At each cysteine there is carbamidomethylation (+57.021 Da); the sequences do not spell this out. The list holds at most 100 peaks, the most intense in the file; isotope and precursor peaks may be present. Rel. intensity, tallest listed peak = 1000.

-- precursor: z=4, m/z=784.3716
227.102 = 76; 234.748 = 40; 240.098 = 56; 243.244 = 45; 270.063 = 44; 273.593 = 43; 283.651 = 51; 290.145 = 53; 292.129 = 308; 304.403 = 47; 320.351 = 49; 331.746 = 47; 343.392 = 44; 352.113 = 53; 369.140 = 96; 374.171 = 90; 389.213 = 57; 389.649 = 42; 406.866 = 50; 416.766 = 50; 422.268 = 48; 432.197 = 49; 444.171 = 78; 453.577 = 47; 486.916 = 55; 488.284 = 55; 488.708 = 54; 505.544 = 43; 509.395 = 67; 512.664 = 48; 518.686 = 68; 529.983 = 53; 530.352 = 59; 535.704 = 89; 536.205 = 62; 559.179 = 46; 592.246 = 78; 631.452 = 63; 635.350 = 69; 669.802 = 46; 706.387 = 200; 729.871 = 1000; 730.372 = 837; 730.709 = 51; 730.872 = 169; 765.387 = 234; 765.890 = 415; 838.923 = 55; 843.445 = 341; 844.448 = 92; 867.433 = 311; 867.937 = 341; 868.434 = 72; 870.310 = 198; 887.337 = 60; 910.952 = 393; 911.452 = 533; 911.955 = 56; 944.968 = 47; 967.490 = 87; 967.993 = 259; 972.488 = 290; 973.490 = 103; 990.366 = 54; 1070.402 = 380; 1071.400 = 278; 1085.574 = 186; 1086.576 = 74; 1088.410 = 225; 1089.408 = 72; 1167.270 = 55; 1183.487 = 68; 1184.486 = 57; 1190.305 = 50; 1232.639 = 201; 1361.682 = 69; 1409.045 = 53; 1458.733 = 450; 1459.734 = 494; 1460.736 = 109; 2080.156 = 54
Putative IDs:
* QQEEENEGGSILSGFAPEFLEHAFVVDR, 99%
Mods: none
Calculated mass: 3133.4629 Da
Precursor mass error: -1.8 ppm
Explained intensity: 81%
Cleavages seen: 18 of 27
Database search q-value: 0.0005
Organism: Glycine max
Precursor neutral mass: 3133.457 Da
Residues whose order the peaks leave open: Q1-E7, G8-S10, D27-R28
Annotation: 227.102: int PE, 240.098: b2-NH3, 290.145: y2, 292.129: int SGF, 369.140: b3-NH3, 374.171: int PEF, 389.213: y3, 486.916: y12^3+, 488.284: y4, 635.350: y5, 706.387: y6, 729.871: y12^2+, 730.372: y12^2+ isotope, 730.872: y12^2+ 2nd isotope, 765.387: y13^2+, 765.890: y13^2+ isotope, 838.923: y14^2+, 843.445: y7, 844.448: y7 isotope, 867.433: y15^2+, 867.937: y15^2+ isotope, 868.434: y15^2+ 2nd isotope, 870.310: b7-NH3, 887.337: b7, 910.952: y16^2+, 911.452: y16^2+ isotope, 911.955: y16^2+ 2nd isotope, 967.490: y17^2+, 972.488: y8, 973.490: y8 isotope, 1070.402: b10-H2O, 1071.400: b10-H2O isotope, 1085.574: y9, 1086.576: y9 isotope, 1088.410: b10, 1089.408: b10 isotope, 1183.487: b11-H2O, 1184.486: b11-H2O isotope, 1232.639: y10, 1361.682: y11, 1458.733: y12, 1459.734: y12 isotope, 1460.736: y12 2nd isotope

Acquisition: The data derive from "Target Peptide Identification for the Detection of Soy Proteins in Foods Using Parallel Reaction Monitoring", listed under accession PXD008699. The sample under study is from Glycine max. Soy ingredients extracted in 50 mM Tris-HCl pH 8.6 with 6 M urea, 20 mM DTT, 1% PVPP; in-solution trypsin digestion, C18 spin column cleanup; LC-MS/MS top 10 data-dependent acquisition on Q Exactive Plus Orbitrap. Conditions of this sample: material: seed (soy ingredient); extract: Tris-HCl urea DTT PVPP buffer, tryptic digest. Enzyme: trypsin. Peptides were fragmented with HCD.